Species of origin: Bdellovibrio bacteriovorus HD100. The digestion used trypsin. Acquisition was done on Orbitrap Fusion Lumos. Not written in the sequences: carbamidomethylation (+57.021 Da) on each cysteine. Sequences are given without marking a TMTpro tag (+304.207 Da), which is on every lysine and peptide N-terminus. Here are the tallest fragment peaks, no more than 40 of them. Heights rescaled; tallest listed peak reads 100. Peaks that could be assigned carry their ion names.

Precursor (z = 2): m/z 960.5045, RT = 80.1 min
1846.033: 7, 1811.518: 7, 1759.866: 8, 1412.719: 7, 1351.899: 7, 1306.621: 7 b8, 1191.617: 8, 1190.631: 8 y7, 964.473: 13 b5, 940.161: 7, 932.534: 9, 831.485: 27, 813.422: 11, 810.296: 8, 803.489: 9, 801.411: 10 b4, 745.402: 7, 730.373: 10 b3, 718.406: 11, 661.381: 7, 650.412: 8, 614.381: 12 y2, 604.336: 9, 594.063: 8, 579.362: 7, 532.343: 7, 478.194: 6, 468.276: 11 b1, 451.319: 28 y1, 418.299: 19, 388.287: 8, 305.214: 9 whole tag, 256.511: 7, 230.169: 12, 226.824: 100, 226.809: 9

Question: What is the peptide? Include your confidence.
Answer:
* YFDAYLNDYK (near certain)